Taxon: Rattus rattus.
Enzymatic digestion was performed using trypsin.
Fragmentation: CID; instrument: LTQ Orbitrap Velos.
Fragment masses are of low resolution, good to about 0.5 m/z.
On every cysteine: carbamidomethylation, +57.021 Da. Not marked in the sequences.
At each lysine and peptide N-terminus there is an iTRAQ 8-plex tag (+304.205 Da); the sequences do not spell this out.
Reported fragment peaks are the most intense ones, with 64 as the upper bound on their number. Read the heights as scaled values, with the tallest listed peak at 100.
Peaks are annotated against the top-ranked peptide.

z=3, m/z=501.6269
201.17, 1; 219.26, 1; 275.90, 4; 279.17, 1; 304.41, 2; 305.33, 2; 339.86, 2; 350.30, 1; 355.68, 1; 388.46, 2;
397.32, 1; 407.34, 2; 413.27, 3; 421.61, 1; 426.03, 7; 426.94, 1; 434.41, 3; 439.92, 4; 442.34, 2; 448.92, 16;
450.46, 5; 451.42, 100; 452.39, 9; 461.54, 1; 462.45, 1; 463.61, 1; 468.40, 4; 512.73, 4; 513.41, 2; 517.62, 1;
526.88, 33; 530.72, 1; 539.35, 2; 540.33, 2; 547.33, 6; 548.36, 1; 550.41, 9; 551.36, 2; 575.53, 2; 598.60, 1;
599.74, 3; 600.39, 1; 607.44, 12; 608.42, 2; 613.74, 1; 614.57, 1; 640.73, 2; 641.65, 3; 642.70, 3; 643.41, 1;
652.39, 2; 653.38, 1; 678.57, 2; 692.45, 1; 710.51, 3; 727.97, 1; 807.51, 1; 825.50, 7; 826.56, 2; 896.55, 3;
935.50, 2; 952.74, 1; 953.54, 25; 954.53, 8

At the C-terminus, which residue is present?
K = lysine.

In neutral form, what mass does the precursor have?
1501.859 Da, where the mass equals 3 times (m/z − 1.00728).

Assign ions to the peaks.
451.42 y1; 550.41 y2; 275.90 y2++; 607.44 y3; 678.57 y4; 339.86 y4++; 547.33 b2; 710.51 b3; 825.50 b4; 413.27 b4++; 896.55 b5; 448.92 b5++; 953.54 b6; 526.88 b7++; 439.92 b5-H2O++; 935.50 b6-H2O; 468.40 b6-H2O++; 452.39 y1 M+1; 548.36 b2 M+1; 551.36 y2 M+1; 608.42 y3 M+1; 826.56 b4 M+1; 954.53 b6 M+1

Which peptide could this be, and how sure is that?
ELYDAGVK
Match confidence: high, 99%

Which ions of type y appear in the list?
y1, y2, y3 and y4.

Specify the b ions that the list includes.
b2, b3, b4, b5, b6 and b7.

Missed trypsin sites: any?
No site was missed.